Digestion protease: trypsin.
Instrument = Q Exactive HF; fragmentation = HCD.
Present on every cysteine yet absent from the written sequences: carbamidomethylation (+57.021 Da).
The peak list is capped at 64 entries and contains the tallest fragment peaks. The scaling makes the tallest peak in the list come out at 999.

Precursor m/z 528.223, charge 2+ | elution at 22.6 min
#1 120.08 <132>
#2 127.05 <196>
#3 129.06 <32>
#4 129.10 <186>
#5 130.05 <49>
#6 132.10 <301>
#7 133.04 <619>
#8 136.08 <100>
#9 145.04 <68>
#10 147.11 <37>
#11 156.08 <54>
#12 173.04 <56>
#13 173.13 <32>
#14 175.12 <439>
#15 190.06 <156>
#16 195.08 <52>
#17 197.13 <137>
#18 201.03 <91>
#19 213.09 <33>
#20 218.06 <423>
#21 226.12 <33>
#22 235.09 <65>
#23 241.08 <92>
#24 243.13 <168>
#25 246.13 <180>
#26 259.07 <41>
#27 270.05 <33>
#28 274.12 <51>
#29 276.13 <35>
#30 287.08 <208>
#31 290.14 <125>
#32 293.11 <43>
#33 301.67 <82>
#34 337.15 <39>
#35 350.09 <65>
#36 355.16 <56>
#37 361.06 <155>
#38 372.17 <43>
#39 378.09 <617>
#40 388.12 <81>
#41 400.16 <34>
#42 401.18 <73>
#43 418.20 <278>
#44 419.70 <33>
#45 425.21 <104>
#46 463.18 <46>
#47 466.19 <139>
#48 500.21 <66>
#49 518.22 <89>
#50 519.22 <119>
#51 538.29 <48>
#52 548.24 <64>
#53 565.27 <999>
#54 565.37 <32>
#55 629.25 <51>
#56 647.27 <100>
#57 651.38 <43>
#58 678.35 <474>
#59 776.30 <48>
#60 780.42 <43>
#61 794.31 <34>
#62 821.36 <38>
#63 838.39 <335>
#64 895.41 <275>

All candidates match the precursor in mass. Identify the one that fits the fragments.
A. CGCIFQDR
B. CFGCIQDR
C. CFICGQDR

The peptide is CGCIFQDR (A). Matches among the b and y ions: 10 for A, 4 for B and 4 for C.

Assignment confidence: secure, 99%
Explained peaks:
ion	m/z
imm(F)	120.08
a_1	133.04
y_1	175.12
a_2	190.06
b_2	218.06
internal CI-CO	246.13
internal CI	274.12
internal FQ	276.13
y_2	290.14
a_3	350.09
b_3	378.09
y_3-NH3	401.18
y_3	418.20
y_6(2+)	419.70
precursor-H2O(2+)	519.22
y_4-NH3	548.24
y_4	565.27
y_5	678.35
y_6-NH3	821.36
y_6	838.39
y_7	895.41